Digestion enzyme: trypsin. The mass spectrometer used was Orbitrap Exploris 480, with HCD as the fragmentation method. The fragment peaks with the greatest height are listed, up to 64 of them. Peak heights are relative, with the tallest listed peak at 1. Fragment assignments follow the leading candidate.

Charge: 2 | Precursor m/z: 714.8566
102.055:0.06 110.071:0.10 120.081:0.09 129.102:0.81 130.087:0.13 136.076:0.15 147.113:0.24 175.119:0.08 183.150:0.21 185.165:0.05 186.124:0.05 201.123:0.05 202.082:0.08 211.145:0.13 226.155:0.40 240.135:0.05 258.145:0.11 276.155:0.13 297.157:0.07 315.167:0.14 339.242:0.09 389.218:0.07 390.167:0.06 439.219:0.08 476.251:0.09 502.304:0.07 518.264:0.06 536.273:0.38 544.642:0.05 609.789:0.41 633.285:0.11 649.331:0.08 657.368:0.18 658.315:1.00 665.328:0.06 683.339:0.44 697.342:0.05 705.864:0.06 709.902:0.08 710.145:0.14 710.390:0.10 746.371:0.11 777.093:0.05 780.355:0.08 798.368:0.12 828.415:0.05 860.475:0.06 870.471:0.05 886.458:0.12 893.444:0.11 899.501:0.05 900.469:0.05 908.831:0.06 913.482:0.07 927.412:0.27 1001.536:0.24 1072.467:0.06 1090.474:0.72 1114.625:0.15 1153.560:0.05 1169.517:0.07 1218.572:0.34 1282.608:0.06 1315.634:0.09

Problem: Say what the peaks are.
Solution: 102.055 = imm. E | 120.081 = imm. F | 129.102 = y_1-H2O | 130.087 = y_1-NH3 | 136.076 = imm. Y | 147.113 = y_1 | 183.150 = a_2 | 211.145 = b_2 | 226.155 = internal PK | 258.145 = y_2-H2O | 276.155 = y_2 | 339.242 = b_3 | 390.167 = internal PYE | 439.219 = y_3 | 502.304 = b_4 | 518.264 = y_4-H2O | 536.273 = y_4 | 609.789 = y_9^2 | 633.285 = b_10-NH3^2 | 658.315 = y_10^2 | 665.328 = y_5-H2O | 683.339 = y_5 | 746.371 = b_6 | 780.355 = y_6-H2O | 798.368 = y_6 | 893.444 = b_7 | 927.412 = y_7 | 1072.467 = y_8-H2O | 1090.474 = y_8 | 1153.560 = b_9 | 1218.572 = y_9 | 1282.608 = b_10 | 1315.634 = y_10

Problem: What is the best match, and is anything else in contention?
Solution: LPKYEDFPYEK - near certain, 99%
Further peaks fit a co-eluting peptide: NSIIGANALVSQNK, 2+, precursor 714.90. Ions: 202.082 = b_2 | 315.167 = b_3 | 389.218 = y_3 | 1001.536 = y_10 | 1114.625 = y_11